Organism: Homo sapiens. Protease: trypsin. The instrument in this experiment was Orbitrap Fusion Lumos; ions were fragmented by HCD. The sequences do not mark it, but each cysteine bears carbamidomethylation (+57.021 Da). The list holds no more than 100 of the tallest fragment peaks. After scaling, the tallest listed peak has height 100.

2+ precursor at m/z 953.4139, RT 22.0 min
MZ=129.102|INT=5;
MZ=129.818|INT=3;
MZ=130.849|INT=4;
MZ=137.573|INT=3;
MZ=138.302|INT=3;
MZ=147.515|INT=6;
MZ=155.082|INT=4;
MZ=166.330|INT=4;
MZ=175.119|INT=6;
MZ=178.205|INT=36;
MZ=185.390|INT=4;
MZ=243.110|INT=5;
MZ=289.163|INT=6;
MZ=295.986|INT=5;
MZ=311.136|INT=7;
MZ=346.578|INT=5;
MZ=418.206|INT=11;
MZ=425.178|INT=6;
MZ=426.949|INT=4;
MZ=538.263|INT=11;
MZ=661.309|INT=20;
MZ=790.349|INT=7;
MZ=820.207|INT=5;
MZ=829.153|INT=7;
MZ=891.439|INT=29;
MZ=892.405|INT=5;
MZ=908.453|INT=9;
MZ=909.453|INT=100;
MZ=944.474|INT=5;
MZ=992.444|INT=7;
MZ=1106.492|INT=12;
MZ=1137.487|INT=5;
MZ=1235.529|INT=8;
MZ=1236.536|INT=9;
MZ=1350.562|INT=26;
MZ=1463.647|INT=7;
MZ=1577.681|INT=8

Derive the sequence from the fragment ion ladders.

The precursor's neutral mass is 1904.813 Da, given m/z 953.4139 and charge 2+.

y series, read from the C-terminus, starting from water plus a proton (19.018):
y1 175.119: +156.101 = R
y2 289.163: +114.044 = N
y3 418.206: +129.043 = E
y5 661.309: +243.103 = a gap that could be D + K, or D + Q, or E + N, or G + W
y6 790.349: +129.040 = E
y8 992.444: +202.095 = a gap that could be A + M, or T + T
y9 1106.492: +114.048 = N
y10 1235.529: +129.037 = E
y11 1350.562: +115.033 = D
y12 1463.647: +113.085 = L/I
y13 1577.681: +114.034 = N
The whole peptide (MH+) lies 328.14 above the last y ion, matching an unresolved gap

What the steps support is [328.14]NLDEN[202.095]E[243.103]ENR; they leave the rest open. I and L are not distinguished.

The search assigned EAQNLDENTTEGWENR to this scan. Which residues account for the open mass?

EAQ accounts for the 328.14 gap (calc. 328.138).
TT accounts for the 202.095 gap (calc. 202.095).
GW accounts for the 243.103 gap (calc. 243.101).
Calculated mass 1904.814 Da; observed 1904.813 Da.

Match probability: 0.99
Peak labels: 175.119 is y1, 289.163 is y2, 311.136 is b3-H2O, 418.206 is y3, 425.178 is b4-H2O, 538.263 is b5-H2O, 661.309 is y5, 790.349 is y6, 992.444 is y8, 1106.492 is y9, 1235.529 is y10, 1236.536 is y10 13C, 1350.562 is y11, 1463.647 is y12, 1577.681 is y13